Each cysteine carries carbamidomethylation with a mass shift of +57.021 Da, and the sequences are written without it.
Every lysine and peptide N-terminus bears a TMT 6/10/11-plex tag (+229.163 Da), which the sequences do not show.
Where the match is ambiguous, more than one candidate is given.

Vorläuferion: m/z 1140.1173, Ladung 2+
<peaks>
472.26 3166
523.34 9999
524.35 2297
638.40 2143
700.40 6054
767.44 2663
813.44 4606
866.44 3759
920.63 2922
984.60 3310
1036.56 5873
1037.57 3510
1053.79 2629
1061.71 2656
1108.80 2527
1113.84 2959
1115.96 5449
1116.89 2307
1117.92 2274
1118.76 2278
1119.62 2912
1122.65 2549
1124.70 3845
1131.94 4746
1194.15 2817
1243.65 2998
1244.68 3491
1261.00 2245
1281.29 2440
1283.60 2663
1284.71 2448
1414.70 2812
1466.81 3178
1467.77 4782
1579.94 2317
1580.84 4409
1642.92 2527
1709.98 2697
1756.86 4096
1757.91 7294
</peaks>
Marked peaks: y2 = 523.34; y3 = 638.40; y4 = 767.44; y5 = 866.44; y7 = 1036.56; y11 = 1466.81; y12 = 1579.94; b2 = 472.26; b4 = 700.40; b5 = 813.44; b7 = 984.60; b9 = 1243.65; b14 = 1756.86; b10-NH3 = 1283.60; precursor-NH3^2 = 1131.94; y2 isotope = 524.35; y7 isotope = 1037.57; b10-NH3 isotope = 1284.71
Likeliest peptide: LEVELGNMQGLVEDFK (confidence 0.99)
Modifications: only the fixed ones | Calculated monoisotopic mass: 2278.2285 Da | Precursor error: -3.7 ppm | Explained intensity: 50% | Cleavages seen: 9 of 15 | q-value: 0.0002 | From protein: Keratin, type II cytoskeletal 8 (Krt8, Q10758) | Position in protein: 161-176 | Observed mass: 2278.220 Da | Stretches of unproven order: L1-E2, V3-E4, G6-N7, M8-Q9, G10-L11, F15-K16

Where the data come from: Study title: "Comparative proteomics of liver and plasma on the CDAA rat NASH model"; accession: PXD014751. In terms of species, the sample is from Rattus norvegicus. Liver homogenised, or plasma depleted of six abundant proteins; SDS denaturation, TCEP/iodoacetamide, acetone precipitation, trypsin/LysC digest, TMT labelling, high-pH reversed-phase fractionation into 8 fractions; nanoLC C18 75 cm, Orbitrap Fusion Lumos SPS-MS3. Experimental condition: strain: Han Wistar (RjHan:WI); time: 12 weeks on diet; diet: CDAA and CSAA animals mixed in one TMT plex. Enzyme used for proteolysis: trypsin. Instrument = Orbitrap Fusion Lumos; fragmentation = CID. MS2 resolution: low (0.5 m/z tolerance).